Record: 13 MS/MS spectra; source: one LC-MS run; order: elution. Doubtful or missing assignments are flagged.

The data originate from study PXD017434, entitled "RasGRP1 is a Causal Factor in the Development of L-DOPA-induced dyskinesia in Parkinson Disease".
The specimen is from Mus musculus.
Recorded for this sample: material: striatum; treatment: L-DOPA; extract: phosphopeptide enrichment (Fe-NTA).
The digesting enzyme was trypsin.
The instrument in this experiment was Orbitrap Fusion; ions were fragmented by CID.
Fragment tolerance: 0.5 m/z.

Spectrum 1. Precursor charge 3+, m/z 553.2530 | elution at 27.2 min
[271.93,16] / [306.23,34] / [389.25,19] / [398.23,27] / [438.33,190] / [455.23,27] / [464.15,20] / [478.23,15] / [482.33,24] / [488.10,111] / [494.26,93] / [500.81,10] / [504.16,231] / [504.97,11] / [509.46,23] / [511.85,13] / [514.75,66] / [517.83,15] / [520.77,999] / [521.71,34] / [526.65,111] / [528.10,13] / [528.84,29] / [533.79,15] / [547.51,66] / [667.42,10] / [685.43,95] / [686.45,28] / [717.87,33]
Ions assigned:
y5 685.43
b3-H3PO4²⁺ 306.23
b5-H3PO4²⁺ 438.33
b6-H2O²⁺ 526.65
p-H3PO4³⁺ 520.77
p-H2O³⁺ 547.51
y5 iso1 686.45
Matches:
* (tmt)-RRS(ph)PS(ph)PYYSR (0.65)
* (tmt)-RRS(ph)PSPYYS(ph)R (0.15)
* anything else (0.20)
Precursor neutral mass: 1656.737 Da

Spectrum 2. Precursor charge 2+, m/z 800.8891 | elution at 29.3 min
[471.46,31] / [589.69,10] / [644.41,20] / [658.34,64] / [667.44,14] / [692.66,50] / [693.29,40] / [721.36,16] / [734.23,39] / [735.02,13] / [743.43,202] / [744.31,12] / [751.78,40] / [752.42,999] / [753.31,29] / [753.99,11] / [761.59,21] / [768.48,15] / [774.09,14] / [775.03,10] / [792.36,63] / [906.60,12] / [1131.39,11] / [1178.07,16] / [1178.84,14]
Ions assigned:
b2 +(tmt)-IQ 471.46
b11-H3PO4²⁺ 692.66
Matches:
* (tmt)-IQPVTHSGQHS(ph)T (0.70)
* (tmt)-IQPVTHS(ph)GQHST (0.10)
* anything else (0.20)
From protein: D(1A) dopamine receptor (Drd1, Q61616)
Precursor neutral mass: 1599.764 Da

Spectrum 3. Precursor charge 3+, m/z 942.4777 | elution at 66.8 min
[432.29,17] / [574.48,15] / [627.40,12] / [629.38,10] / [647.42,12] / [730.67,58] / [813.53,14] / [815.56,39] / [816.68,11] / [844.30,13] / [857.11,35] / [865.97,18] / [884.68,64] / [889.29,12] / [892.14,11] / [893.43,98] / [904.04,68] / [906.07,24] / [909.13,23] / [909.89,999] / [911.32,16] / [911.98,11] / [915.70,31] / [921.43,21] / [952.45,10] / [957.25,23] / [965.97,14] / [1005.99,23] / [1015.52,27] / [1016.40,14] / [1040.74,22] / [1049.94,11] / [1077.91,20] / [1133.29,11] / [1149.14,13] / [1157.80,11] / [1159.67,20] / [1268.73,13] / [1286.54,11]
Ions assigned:
y6 815.56
b9 1015.52
b11²⁺ +SK(tmt) 730.67
y11-H3PO4 1268.73
b16-H3PO4²⁺ 957.25
p-H3PO4³⁺ 909.89
y6 iso1 816.68
b9 iso1 1016.40
Matches:
* (tmt)-SDAAPAASDSK(tmt)PSS(ph)AEPAPSSK(tmt) (0.30)
* (tmt)-SDAAPAAS(ph)DSK(tmt)PSSAEPAPSSK(tmt) (0.30)
* (tmt)-SDAAPAASDSK(tmt)PS(ph)SAEPAPSSK(tmt) (0.25)
* (tmt)-SDAAPAASDS(ph)K(tmt)PSSAEPAPSSK(tmt) (0.10)
From protein: Brain acid soluble protein 1 (Basp1, Q91XV3)
Precursor neutral mass: 2824.411 Da

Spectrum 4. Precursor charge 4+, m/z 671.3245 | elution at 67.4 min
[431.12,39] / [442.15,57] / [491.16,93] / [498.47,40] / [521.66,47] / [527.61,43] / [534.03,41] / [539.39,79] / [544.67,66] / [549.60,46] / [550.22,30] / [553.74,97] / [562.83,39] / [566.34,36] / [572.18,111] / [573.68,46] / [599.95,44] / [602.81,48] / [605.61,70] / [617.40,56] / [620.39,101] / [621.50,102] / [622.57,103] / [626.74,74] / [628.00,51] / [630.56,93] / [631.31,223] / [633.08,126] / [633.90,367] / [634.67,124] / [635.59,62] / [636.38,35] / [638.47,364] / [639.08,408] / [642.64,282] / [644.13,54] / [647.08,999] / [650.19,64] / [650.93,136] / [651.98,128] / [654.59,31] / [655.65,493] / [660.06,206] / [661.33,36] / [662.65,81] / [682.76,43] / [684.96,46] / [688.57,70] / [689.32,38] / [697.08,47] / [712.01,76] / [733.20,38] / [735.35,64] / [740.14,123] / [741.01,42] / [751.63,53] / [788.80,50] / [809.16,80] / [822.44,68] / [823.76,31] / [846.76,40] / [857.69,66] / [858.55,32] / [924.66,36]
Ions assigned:
y6 620.39
y7 +D 735.35
y8 +S 822.44
y10²⁺ +HM(ox) 553.74
y12²⁺ +PD 660.06
b4 642.64
b13³⁺ 572.18
y12-H2O²⁺ 650.93
b10-H3PO4²⁺ 633.90
b12-H3PO4²⁺ 740.14
p-H3PO4⁴⁺ 647.08
Matches:
* (tmt)-ILVSSSRPQS(ph)PDHM(ox)SDASISSR (0.50)
* (tmt)-ILVSSS(ph)RPQSPDHM(ox)SDASISSR (0.25)
* (tmt)-ILVSS(ph)SRPQSPDHM(ox)SDASISSR (0.15)
* (tmt)-ILVS(ph)SSRPQSPDHM(ox)SDASISSR (0.05)
From protein: Capping protein inhibiting regulator of actin like (Cracdl, E9Q3M9)
Precursor neutral mass: 2681.269 Da

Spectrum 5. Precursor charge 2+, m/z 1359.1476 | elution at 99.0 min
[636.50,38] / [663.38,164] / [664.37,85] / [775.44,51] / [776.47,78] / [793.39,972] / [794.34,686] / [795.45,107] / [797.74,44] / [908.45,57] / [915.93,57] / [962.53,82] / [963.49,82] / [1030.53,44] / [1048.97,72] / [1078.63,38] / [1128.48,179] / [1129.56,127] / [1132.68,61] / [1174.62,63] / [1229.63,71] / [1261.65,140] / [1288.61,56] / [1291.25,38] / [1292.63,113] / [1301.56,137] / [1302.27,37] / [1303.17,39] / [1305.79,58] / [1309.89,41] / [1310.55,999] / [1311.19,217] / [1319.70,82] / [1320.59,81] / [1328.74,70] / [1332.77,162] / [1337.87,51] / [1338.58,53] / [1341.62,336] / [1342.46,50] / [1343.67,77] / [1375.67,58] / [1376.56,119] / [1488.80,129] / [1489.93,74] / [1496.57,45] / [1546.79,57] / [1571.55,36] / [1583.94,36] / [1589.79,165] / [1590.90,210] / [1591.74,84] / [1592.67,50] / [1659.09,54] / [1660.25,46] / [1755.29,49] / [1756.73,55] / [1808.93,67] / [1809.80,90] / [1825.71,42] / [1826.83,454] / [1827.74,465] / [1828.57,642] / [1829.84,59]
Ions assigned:
y7 793.39
y10 +PGT(ph) 1128.48
y11 +T 1229.63
y21²⁺ 1078.63
b5 663.38
b8 +PTT 962.53
b13 1375.67
b14 +I 1488.80
b15 +T 1589.79
y7-H2O 775.44
y10-H3PO4 1030.53
b18-H3PO4 1826.83
p-H3PO4²⁺ 1310.55
b5 iso1 664.37
y10 iso1 1129.56
b14 iso1 1489.93
b18-H3PO4 iso1 1827.74
Matches:
* (tmt)-SGTSTPTTPGSTAITPGT(ph)PPSYSSR (0.85)
* anything else (0.15)
Elemental formula: C109[13C]4H183N29[15N]O45P
Error: +0.4 ppm
Explained intensity: 46%
Cleavages seen: 7 of 24
From protein: Microtubule-associated protein 2 (Map2, P20357)
Precursor neutral mass: 2716.281 Da
Order taken from the database: S1-S4, P6-T8, P9-A13, P16-T18, P19-R25

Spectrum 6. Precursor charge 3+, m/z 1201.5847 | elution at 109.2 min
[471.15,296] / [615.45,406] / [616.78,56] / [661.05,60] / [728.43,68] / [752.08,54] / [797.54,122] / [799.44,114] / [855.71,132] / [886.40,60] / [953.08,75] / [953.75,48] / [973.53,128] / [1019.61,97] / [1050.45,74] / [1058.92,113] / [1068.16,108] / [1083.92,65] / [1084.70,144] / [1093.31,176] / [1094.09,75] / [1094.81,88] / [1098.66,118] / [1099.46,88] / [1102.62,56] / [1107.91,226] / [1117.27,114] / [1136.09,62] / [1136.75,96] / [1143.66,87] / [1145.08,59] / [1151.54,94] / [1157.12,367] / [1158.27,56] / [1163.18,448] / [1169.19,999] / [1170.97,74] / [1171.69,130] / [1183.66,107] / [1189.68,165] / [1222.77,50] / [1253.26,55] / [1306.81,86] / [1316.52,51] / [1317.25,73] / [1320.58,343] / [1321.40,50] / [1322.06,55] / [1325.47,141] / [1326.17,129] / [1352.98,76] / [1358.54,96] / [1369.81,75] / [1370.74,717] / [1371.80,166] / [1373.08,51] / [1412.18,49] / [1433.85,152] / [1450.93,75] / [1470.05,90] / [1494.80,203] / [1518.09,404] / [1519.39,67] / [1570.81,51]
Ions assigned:
y4 615.45
y5 +L 728.43
y6 +A 799.44
y7 +S 886.40
y12 1370.74
y13 +V 1470.05
y14 +T 1570.81
y20²⁺ 1093.31
y21²⁺ +T(ph) 1183.66
y24²⁺ +GRA 1325.47
y26²⁺ +TD 1433.85
y28²⁺ +PA 1518.09
b19²⁺ 1117.27
b27²⁺ 1494.80
b3-H3PO4 471.15
b11-H3PO4 1320.58
b11-H3PO4²⁺ 661.05
b19-H2O²⁺ 1107.91
b23-H2O²⁺ 1306.81
y8 or b16²⁺ 973.53
b18-NH3²⁺ or b18-H2O²⁺ 1058.92
p-H3PO4³⁺ 1169.19
b11-H3PO4 iso1 1321.40
y12 iso1 1371.80
Matches:
* (tmt)-SAT(ph)PATDGRAT(ph)PATEESTVPATQSSALPAAK(tmt) (0.50)
* (tmt)-S(ph)ATPATDGRAT(ph)PATEESTVPATQSSALPAAK(tmt) (0.15)
* (tmt)-SAT(ph)PAT(ph)DGRATPATEESTVPATQSSALPAAK(tmt) (0.10)
* anything else (0.25)
Precursor neutral mass: 3601.732 Da

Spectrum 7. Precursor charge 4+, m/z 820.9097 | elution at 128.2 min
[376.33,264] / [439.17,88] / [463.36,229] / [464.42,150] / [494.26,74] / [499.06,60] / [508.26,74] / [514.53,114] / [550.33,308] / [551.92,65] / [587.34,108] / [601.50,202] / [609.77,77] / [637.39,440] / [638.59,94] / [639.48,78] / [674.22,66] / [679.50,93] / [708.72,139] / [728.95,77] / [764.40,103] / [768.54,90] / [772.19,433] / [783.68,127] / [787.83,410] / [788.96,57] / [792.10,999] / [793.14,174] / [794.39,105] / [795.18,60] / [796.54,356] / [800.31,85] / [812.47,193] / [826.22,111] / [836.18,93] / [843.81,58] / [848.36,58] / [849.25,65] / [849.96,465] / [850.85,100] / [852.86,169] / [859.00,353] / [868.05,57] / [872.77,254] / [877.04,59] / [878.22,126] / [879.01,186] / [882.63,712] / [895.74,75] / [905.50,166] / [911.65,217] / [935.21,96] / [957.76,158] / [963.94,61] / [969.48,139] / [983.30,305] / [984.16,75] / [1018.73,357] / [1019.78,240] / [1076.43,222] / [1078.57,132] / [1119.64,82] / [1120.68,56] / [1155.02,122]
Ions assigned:
y1 +K(tmt) 376.33
y2 +S 463.36
y3 +S 550.33
y4 +S 637.39
y18³⁺ 674.22
b15²⁺ 878.22
b17²⁺ +PI 983.30
b18²⁺ +A 1018.73
b19²⁺ +D 1076.43
b20²⁺ +S 1119.64
y11-H3PO4²⁺ 609.77
p-H3PO4⁴⁺ 796.54
Matches:
* (tmt)-LTEAPSC(cam)SVSISHVGPIADSS(ph)PAASSSK(tmt) (0.85)
* (tmt)-LTEAPSC(cam)SVSISHVGPIADS(ph)SPAASSSK(tmt) (0.10)
Elemental formula: C130[13C]8H229N34[15N]2O51PS
Error: -0.1 ppm
Explained intensity: 25%
Cleavages seen: 10 of 27
From protein: PHD finger protein 24 (Phf24, Q80TL4)
Precursor neutral mass: 3279.610 Da
Order taken from the database: L1-S10, I11-G15, P16-I17, S21-A24

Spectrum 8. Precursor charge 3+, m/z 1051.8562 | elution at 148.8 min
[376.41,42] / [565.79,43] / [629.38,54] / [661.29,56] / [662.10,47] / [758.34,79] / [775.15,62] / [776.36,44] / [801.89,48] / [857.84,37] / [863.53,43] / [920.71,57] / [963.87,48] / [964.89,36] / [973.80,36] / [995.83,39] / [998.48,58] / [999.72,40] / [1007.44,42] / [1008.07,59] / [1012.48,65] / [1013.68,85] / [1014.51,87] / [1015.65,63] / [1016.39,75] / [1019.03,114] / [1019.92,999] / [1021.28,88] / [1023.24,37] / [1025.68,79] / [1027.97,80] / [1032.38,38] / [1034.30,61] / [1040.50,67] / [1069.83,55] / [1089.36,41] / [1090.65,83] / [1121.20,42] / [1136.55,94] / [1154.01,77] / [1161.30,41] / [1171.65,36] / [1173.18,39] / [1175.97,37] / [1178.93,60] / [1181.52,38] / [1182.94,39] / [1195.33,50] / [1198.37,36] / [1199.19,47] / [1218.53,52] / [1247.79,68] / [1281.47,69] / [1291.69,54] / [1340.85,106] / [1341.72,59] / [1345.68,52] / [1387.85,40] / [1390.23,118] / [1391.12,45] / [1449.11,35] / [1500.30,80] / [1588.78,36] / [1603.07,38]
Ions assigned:
y1 +K(tmt) 376.41
y3 +WV 661.29
y5 +SD 863.53
y15²⁺ 1013.68
y18²⁺ +ELE 1199.19
b7²⁺ 629.38
b14²⁺ 1021.28
b18-H3PO4²⁺ 1198.37
b20-H3PO4²⁺ 1340.85
Matches:
* (tmt)-K(tmt)VAELEEEQSQGSS(ph)SYSDWVK(tmt) (0.35)
* (tmt)-K(tmt)VAELEEEQSQGSSS(ph)YSDWVK(tmt) (0.30)
* (tmt)-K(tmt)VAELEEEQSQGS(ph)SSYSDWVK(tmt) (0.20)
* (tmt)-K(tmt)VAELEEEQS(ph)QGSSSYSDWVK(tmt) (0.05)
From protein: Microtubule-associated protein 1A (Map1a, Q9QYR6)
Precursor neutral mass: 3152.547 Da

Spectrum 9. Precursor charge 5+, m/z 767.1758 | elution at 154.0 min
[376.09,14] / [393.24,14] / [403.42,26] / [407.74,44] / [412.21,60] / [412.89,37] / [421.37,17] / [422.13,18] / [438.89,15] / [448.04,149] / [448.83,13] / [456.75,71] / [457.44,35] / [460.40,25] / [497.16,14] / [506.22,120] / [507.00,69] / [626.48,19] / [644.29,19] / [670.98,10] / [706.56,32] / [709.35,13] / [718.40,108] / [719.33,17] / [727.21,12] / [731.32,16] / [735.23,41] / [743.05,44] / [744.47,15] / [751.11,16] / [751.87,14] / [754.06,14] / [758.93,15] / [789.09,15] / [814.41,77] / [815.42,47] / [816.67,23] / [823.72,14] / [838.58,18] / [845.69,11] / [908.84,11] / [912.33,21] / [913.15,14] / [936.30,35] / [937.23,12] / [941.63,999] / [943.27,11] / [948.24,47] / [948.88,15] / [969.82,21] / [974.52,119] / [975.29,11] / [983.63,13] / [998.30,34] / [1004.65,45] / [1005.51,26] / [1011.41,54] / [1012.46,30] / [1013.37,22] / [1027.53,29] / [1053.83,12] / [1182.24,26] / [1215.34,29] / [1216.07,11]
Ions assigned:
y4 460.40
y7 +PQE 814.41
y7²⁺ 407.74
y19²⁺ 1215.34
y23³⁺ 974.52
b7 912.33
b8 +V 1011.41
b8²⁺ 506.22
y7 iso1 815.42
b7 iso1 913.15
b8 iso1 1012.46
Matches:
* (tmt)-SPPDQSAVPNT(ph)PPST(ph)PVK(tmt)LEEDLPQEPTSR (0.55)
* (tmt)-SPPDQSAVPNT(ph)PPS(ph)TPVK(tmt)LEEDLPQEPTSR (0.20)
* (tmt)-SPPDQSAVPNTPPS(ph)T(ph)PVK(tmt)LEEDLPQEPTSR (0.10)
* anything else (0.15)
From protein: Alpha-adducin (Add1, Q9QYC0)
Precursor neutral mass: 3830.843 Da

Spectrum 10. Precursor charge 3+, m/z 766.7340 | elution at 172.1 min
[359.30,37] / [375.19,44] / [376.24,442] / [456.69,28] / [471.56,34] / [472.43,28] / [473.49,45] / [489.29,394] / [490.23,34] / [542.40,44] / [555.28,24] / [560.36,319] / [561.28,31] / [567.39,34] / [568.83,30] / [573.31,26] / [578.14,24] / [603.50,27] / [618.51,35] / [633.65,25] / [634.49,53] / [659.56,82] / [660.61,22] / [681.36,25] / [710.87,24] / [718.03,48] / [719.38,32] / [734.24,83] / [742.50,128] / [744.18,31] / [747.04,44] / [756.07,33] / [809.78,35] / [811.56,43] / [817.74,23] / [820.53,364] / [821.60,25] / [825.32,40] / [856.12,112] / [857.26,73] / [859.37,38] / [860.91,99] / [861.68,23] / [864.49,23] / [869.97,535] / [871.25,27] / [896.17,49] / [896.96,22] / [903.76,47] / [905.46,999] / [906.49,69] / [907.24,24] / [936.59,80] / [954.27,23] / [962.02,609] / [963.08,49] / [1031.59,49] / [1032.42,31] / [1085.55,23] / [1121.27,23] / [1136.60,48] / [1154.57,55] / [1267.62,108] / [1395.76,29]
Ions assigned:
y1 +K(tmt) 376.24
y2 +L 489.29
y3 +A 560.36
y4 +V 659.56
y7 +QDE 1031.59
b8 1154.57
b9 +I 1267.62
b9²⁺ 634.49
b10 +Q 1395.76
b12²⁺ +DE 820.53
b13²⁺ +V 869.97
b14²⁺ +A 905.46
b15²⁺ +L 962.02
y3-H2O 542.40
b13-H2O²⁺ 860.91
a5 825.32
p-H3PO4³⁺ 734.24
y2 iso1 490.23
y3 iso1 561.28
y4 iso1 660.61
y7 iso1 1032.42
Matches:
* (tmt)-ETS(ph)PETSLIQDEVALK(tmt) (0.80)
* (tmt)-ET(ph)SPETSLIQDEVALK(tmt) (0.10)
* (tmt)-ETSPET(ph)SLIQDEVALK(tmt) (0.05)
From protein: Microtubule-associated protein 2 (Map2, P20357)
Precursor neutral mass: 2297.180 Da

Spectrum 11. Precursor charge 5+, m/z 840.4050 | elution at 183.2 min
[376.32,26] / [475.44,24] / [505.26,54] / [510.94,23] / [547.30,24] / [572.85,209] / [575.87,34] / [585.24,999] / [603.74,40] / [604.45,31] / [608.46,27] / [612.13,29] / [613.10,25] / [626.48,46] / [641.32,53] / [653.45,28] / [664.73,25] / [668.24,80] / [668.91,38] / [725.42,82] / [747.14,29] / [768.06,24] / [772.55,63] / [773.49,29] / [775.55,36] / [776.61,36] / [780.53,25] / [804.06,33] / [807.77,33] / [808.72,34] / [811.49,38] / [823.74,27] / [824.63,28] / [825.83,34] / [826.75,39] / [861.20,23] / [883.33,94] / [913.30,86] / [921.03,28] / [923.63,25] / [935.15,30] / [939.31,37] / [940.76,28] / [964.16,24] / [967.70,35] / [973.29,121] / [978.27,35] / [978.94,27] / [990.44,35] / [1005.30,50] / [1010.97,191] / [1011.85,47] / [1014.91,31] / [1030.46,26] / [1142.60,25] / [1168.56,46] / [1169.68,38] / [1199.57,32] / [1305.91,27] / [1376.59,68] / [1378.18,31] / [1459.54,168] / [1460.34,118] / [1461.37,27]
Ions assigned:
y1 +K(tmt) 376.32
y2 +E 505.26
y3 +V 604.45
y5 +PA 772.55
y9²⁺ 585.24
b11²⁺ 668.24
b15²⁺ 883.33
b25²⁺ 1459.54
y5 iso1 773.49
Matches:
* (tmt)-GHDLSPLASDILTNTSGS(ph)M(ox)DEGDDYLPPTTPAVEK(tmt) (0.30)
* (tmt)-GHDLSPLASDILTNTS(ph)GSM(ox)DEGDDYLPPTTPAVEK(tmt) (0.25)
* (tmt)-GHDLSPLASDILTNTSGSM(ox)DEGDDY(ph)LPPTTPAVEK(tmt) (0.10)
* (tmt)-GHDLSPLASDILTNT(ph)SGSM(ox)DEGDDYLPPTTPAVEK(tmt) (0.10)
* anything else (0.25)
Precursor neutral mass: 4196.989 Da

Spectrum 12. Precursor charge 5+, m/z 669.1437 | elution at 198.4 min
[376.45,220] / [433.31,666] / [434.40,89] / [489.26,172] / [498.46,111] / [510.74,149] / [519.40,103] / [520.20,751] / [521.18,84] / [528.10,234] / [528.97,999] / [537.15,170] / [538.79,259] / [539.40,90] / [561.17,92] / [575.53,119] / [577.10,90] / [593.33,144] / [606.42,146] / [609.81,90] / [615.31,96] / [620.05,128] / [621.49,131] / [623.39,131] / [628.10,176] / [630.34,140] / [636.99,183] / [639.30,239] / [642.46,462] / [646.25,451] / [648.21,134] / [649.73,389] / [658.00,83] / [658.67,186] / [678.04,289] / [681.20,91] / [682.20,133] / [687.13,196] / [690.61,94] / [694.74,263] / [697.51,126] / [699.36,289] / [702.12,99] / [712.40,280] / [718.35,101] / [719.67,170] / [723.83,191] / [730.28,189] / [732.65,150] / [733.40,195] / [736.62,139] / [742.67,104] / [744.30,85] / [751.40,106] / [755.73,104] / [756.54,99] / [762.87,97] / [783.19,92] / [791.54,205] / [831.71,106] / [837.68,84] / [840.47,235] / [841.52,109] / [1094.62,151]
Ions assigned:
y1 +K(tmt) 376.45
y2 +G 433.31
y3 +S 520.20
y4 +T 621.49
y9²⁺ 528.97
b4 630.34
b14²⁺ 840.47
b5-H3PO4 699.36
b8 or b19-H3PO4²⁺ 1094.62
p-H3PO4⁵⁺ 649.73
y2 iso1 434.40
y3 iso1 521.18
Matches:
* (tmt)-TEAVS(ph)PTVSQLSAVFENSEPPGALTSGK(tmt) (0.70)
* (tmt)-TEAVSPTVSQLS(ph)AVFENSEPPGALTSGK(tmt) (0.10)
* (tmt)-TEAVSPTVS(ph)QLSAVFENSEPPGALTSGK(tmt) (0.05)
* anything else (0.15)
From protein: Neurabin-1 (Ppp1r9a, H3BJD6)
Precursor neutral mass: 3340.682 Da

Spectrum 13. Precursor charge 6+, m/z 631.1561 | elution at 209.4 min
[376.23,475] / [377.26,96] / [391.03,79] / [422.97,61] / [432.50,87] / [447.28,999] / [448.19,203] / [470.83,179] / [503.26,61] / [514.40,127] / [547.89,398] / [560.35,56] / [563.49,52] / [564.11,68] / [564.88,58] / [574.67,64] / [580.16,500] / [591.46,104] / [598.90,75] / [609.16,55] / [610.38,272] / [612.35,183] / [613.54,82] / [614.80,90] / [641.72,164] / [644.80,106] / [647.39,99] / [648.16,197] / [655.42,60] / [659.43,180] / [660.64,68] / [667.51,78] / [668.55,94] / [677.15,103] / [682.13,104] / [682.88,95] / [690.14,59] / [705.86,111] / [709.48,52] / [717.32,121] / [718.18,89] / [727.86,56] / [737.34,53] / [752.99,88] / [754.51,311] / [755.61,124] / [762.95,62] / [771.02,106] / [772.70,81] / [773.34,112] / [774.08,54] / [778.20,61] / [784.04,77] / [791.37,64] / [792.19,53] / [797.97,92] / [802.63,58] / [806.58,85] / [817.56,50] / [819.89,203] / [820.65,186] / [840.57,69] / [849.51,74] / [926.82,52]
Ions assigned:
y1 +K(tmt) 376.23
y2 +A 447.28
y3 +L 560.35
y4 +S 647.39
y10²⁺ 610.38
y13²⁺ +ATL 752.99
b12²⁺ 754.51
b13²⁺ +M 819.89
b6-H2O 849.51
b9-H3PO4²⁺ 547.89
b10-H3PO4²⁺ 591.46
b13-H3PO4²⁺ 771.02
p-H3PO4⁶⁺ 614.80
y1 iso1 377.26
y2 iso1 448.19
Matches:
* (tmt)-HLSNVSS(ph)TGSIDMVDSPQLATLADEVSASLAK(tmt) (0.25)
* (tmt)-HLSNVSST(ph)GSIDMVDSPQLATLADEVSASLAK(tmt) (0.20)
* (tmt)-HLSNVS(ph)STGSIDMVDSPQLATLADEVSASLAK(tmt) (0.20)
* (tmt)-HLSNVSSTGS(ph)IDMVDSPQLATLADEVSASLAK(tmt) (0.15)
* anything else (0.20)
From protein: Microtubule-associated protein tau (Mapt, P10637)
Precursor neutral mass: 3780.893 Da